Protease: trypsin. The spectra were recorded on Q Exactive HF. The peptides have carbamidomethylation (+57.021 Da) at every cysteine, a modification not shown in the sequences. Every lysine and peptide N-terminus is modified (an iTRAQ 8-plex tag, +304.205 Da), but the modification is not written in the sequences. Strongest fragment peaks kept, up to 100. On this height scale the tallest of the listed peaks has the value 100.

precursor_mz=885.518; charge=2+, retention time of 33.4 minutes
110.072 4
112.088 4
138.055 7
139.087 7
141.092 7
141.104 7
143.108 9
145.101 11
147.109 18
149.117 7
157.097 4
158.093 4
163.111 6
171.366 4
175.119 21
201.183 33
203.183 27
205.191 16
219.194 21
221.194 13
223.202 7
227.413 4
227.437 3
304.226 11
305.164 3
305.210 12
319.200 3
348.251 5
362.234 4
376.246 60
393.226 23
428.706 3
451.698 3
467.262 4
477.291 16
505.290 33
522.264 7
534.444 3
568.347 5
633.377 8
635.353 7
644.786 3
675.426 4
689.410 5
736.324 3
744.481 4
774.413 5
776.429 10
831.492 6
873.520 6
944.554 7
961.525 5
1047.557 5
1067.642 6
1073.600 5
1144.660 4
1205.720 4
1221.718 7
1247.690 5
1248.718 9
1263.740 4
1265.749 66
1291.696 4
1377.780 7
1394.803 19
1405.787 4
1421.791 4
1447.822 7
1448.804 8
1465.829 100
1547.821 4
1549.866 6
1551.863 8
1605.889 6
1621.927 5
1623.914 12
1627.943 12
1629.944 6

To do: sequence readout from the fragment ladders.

For precursor m/z 885.518 and charge 2+: neutral mass 1769.021 Da.

y series (read from the C-terminus; start 19.018, water plus a proton):
y1 175.119: +156.101 = R
y3 393.226: +218.107 = maybe A + F; order not shown
y4 522.264: +129.038 = E
y5 635.353: +113.089 = L/I
y6 1067.642: +432.289 = K(+304.21)
y8 1265.749: +198.107 = maybe P + T; order not shown
y9 1394.803: +129.054 = E
Intact peptide (MH+) less the final y ion: 375.23 = A with the terminal +304.21

Reading the b ions from the N-terminus, with a proton (1.007) as the start:
b1 376.246: +375.239 = A with the terminal +304.21
b2 505.290: +129.044 = E

Together the steps give AE[198.107 Da]KLE[218.107 Da]R, with each open stretch written as its mass. L is written for L/I.

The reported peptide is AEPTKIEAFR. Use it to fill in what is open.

198.107 = PT (calculated 198.100)
218.107 = AF (calculated 218.106)
Total: 1769.030 Da calculated, 1769.021 Da from the precursor.

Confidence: 99%
Annotated peaks:
112.088,Imm-R-NH3
158.093,y1-NH3
175.119,y1
305.164,y2-NH3
305.210,cleaved tag
348.251,a1
376.246,b1
393.226,y3
477.291,a2
505.290,b2
522.264,y4
568.347,b5++
633.377,y8++
635.353,y5
675.426,KIE internal
689.410,b7++
1067.642,y6
1248.718,y8-NH3
1265.749,y8
1377.780,y9-NH3
1394.803,y9